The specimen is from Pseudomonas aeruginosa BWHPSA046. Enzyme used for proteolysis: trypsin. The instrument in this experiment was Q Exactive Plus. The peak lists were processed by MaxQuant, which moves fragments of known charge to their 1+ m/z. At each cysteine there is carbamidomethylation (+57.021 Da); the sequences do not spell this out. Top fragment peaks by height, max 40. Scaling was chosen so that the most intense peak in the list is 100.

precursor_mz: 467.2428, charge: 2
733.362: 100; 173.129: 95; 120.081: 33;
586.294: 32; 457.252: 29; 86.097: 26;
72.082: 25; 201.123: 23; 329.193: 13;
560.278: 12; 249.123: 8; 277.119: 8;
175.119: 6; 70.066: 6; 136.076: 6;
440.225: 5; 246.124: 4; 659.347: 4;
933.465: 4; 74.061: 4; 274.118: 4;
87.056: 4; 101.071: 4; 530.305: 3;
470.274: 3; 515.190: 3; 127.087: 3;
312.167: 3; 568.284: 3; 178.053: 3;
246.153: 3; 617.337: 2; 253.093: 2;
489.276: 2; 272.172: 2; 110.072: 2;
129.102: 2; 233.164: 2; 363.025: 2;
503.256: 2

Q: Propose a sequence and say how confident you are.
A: SLFEQGPR
Conf.: 99%

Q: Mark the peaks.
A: P immonium 70.066, L/I immonium 86.097, Q immonium 101.071, F immonium 120.081, a2 173.129, y1 175.119, b2 201.123, FE-CO internal 249.123, y2 272.172, FE internal 277.119, y3-NH3 312.167, y3 329.193, y4-NH3 440.225, y4 457.252, y5-H2O 568.284, y5 586.294, y6 733.362

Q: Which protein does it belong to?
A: Uncharacterized protein (ALP65_100302, A0A3M5DUP0), residues 114 to 121; number of other genes with the same peptide: 1.